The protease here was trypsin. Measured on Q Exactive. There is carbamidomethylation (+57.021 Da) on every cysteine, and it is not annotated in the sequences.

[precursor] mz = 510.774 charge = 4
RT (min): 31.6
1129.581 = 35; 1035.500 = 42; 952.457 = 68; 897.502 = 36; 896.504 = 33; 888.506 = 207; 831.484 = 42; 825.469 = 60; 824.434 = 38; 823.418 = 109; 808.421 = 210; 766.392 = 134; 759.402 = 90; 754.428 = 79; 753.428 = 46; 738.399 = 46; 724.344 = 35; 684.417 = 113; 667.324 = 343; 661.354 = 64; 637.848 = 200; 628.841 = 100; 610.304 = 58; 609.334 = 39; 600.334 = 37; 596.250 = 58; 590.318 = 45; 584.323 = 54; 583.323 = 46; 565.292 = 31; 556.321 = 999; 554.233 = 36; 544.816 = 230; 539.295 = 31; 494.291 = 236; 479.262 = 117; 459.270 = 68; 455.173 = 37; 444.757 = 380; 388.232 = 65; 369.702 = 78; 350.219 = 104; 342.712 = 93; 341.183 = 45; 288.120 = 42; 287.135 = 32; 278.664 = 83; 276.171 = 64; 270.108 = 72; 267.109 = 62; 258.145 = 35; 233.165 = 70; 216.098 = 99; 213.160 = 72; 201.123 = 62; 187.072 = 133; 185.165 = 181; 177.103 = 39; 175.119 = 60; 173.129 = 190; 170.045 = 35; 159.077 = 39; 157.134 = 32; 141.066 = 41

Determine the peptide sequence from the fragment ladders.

Precursor m/z 510.774 at 4+ works out to 2039.067 Da neutral mass.

y series, read from the C-terminus, beginning at water plus a proton (19.018):
y1 175.119: +156.101 = R
y ion 388.232: +213.113 = a mass that would fit G + R, or N + V
y ion 459.270: +71.038 = A
y ion 556.321: +97.051 = P
y ion 684.417: +128.096 = K
y ion 831.484: +147.067 = F
y ion 888.506: +57.022 = G
Remainder from the last y ion to MH+: 1151.57 = an unresolved gap

The b-ion series, read from the N-terminus, with a start of 1.007 (one proton):
b2 213.160: +212.153 = a mass that would fit L/I + V
b3 350.219: +137.059 = H
b4 479.262: +129.043 = E
b5 610.304: +131.042 = M
b6 667.324: +57.020 = G
b7 766.392: +99.068 = V
b8 823.418: +57.026 = G
b9 952.457: +129.039 = E

From b 952.457, y 888.506 and the neutral mass: 200.12 = a mass that would fit L/I + S, or T + V

Sequence with mass gaps: [212.153]HEMGVGE[200.12]GFKPA[213.113]R.

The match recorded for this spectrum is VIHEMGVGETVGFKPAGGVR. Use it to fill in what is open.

212.153: VI, 212.152 by calculation
200.12: TV, 200.116 by calculation
213.113: GGV, 213.111 by calculation
Its calculated mass is 2039.062 Da, and the precursor gives 2039.067.

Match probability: 99%
Ion assignments: 159.077 (int(GE-CO)) | 173.129 (int(TV-CO)) | 175.119 (y1+) | 185.165 (a2+) | 187.072 (int(GE)) | 201.123 (int(TV)) | 213.160 (b2+) | 258.145 (int(TVG)) | 267.109 (int(HE)) | 270.108 (int(GET-H2O)) | 276.171 (int(FK)) | 278.664 (y6++) | 288.120 (int(GET)) | 342.712 (y7++) | 350.219 (b3+) | 388.232 (y4+) | 444.757 (y9++) | 455.173 (int(HEMG)) | 459.270 (y5+) | 479.262 (b4+) | 494.291 (y10++) | 539.295 (y6-NH3+) | 544.816 (y11++) | 556.321 (y6+) | 600.334 (y12-H2O++) | 609.334 (y12++) | 610.304 (b5+) | 628.841 (y13-H2O++) | 637.848 (y13++) | 667.324 (b6+) | 684.417 (y7+) | 738.399 (a7+) | 766.392 (b7+) | 823.418 (b8+) | 824.434 (b8+ isotope) | 831.484 (y8+) | 888.506 (y9+) | 952.457 (b9+) | 1035.500 (b10-H2O+)